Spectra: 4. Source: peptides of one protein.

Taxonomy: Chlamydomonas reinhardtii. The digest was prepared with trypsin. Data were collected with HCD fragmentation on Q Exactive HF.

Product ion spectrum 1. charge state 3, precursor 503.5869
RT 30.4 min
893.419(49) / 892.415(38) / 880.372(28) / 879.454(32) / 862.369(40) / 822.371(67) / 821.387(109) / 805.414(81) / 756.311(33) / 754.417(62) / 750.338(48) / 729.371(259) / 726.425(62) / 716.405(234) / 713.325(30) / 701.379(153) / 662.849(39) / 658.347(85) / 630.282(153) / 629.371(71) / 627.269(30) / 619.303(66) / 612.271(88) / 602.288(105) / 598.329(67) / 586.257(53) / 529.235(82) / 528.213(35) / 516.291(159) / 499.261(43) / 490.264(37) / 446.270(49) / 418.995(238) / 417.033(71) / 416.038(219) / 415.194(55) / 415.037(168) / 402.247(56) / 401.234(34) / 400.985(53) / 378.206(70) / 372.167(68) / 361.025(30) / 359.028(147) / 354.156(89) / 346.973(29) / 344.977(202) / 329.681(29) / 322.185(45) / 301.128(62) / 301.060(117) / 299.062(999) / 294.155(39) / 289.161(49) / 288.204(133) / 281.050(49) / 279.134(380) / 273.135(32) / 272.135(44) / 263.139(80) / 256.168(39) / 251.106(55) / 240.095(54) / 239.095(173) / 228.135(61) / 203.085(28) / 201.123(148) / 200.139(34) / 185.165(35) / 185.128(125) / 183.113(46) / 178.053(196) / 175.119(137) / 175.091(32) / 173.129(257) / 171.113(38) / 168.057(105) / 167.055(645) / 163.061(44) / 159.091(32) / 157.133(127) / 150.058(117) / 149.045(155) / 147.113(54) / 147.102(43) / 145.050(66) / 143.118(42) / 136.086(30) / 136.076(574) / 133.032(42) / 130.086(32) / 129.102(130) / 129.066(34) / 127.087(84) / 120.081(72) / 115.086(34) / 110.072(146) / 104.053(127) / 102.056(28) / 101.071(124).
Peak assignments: 175.119 = y1; 289.161 = y2; 402.247 = y3; 516.291 = y4; 629.371 = y5; 716.405 = y6; 879.454 = y7; 415.194 = b3; 529.235 = b4; 630.282 = b5; 880.372 = b7; 272.135 = y2-NH3; 499.261 = y4-NH3; 612.271 = b5-H2O; 862.369 = b7-H2O; 602.288 = b10-NH3 2+; 102.056 = Imm-E; 136.076 = Imm-Y
Match: REENTYSLNINR
How sure: high, 99%
Other contenders: nothing close

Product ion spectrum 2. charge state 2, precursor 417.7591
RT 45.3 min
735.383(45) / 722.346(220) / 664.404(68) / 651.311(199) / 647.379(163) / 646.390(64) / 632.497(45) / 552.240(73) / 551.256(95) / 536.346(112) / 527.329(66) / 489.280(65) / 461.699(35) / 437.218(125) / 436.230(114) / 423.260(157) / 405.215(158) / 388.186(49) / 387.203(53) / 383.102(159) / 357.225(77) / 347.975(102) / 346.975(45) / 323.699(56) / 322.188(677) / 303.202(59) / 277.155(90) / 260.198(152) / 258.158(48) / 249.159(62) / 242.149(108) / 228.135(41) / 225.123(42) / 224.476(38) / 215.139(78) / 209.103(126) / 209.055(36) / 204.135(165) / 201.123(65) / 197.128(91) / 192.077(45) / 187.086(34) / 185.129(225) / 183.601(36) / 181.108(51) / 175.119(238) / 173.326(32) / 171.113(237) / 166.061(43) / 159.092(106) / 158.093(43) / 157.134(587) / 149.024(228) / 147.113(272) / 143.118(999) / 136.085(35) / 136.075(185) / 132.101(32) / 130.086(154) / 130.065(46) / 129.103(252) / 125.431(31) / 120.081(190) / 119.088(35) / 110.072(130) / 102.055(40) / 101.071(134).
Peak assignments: 147.113 = y1; 260.198 = y2; 423.260 = y3; 536.346 = y4; 664.404 = y5; 171.113 = b2; 129.103 = y1-H2O; 130.086 = y1-NH3; 647.379 = y5-NH3; 143.118 = a2; 405.215 = int QLY; 101.071 = Imm-Q; 136.075 = Imm-Y
Match: AVQLYLK
How sure: high, 98%
Other contenders: nothing close

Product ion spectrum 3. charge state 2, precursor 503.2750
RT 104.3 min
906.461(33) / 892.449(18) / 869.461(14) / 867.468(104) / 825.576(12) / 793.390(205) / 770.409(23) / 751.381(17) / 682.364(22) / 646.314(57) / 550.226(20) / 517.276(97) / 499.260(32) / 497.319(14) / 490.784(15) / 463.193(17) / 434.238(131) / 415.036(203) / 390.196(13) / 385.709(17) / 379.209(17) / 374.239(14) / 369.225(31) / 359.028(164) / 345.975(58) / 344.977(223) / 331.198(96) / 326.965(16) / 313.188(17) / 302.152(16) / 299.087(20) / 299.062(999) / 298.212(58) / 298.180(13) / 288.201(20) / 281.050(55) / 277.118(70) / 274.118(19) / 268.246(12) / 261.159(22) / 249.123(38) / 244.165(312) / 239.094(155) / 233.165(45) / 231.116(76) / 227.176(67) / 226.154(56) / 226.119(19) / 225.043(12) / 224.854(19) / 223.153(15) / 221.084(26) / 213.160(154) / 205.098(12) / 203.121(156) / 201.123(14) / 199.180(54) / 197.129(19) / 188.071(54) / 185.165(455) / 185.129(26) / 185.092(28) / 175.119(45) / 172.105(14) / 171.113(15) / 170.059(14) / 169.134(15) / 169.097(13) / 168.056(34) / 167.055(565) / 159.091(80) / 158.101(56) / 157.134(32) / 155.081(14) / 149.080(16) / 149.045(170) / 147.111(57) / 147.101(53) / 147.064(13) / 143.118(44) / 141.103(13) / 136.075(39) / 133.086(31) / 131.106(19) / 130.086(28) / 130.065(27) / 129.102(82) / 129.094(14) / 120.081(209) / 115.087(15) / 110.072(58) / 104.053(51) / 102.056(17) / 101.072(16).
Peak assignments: 147.111 = y1; 244.165 = y2; 331.198 = y3; 517.276 = y4; 646.314 = y5; 793.390 = y6; 906.461 = y7; 213.160 = b2; 129.102 = y1-H2O; 130.086 = y1-NH3; 226.154 = y2-H2O; 313.188 = y3-H2O; 499.260 = y4-H2O; 185.165 = a2; 550.226 = int FEWS; 102.056 = Imm-E; 120.081 = Imm-F; 159.091 = Imm-W
Match: VLFEWSPK
How sure: high, 99%
Other contenders: nothing close

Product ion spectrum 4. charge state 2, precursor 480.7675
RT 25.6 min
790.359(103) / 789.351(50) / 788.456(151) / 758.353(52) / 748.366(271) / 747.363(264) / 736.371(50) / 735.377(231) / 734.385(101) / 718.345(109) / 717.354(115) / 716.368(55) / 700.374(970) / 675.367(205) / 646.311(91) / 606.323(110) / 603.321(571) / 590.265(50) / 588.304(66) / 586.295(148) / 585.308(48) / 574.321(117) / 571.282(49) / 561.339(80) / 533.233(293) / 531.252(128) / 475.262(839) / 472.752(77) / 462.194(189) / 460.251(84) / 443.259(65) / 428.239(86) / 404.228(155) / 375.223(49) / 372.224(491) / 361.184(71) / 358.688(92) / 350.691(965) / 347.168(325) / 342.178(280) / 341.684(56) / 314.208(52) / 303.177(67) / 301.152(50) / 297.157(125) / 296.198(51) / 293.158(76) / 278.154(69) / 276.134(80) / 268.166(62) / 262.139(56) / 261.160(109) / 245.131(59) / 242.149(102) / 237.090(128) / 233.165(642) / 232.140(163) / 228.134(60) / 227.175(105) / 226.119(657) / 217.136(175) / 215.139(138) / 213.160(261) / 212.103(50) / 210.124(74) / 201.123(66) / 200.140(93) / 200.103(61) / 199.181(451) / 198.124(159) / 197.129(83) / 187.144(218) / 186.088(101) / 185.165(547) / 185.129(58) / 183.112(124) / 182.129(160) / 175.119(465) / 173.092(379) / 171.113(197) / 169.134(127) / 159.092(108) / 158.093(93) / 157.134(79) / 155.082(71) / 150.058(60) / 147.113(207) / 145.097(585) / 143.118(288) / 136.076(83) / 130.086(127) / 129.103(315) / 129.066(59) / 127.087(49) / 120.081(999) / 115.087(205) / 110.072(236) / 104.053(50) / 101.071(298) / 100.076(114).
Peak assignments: 175.119 = y1; 303.177 = y3; 404.228 = y4; 475.262 = y5; 603.321 = y6; 700.374 = y7; 350.691 = y7 2+; 261.160 = b2; 158.093 = y1-NH3; 585.308 = y6-H2O; 586.295 = y6-NH3; 293.158 = y6-H2O 2+; 341.684 = y7-H2O 2+; 342.178 = y7-NH3 2+; 233.165 = a2; 297.157 = int PQA; 301.152 = int QAT; 101.071 = Imm-Q; 120.081 = Imm-F
Match: LFPQATGAR
How sure: high, 99%
Other contenders: nothing close

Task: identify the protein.
Intraflagellar transport protein 144 (IFT144, A9XPA7).

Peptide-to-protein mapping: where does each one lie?
VLFEWSPK (17-24), REENTYSLNINR (209-220), LFPQATGAR (533-541), AVQLYLK (1056-1062).

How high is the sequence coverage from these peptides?
Residues covered: 36; residues in the protein: 1367; coverage: 3%.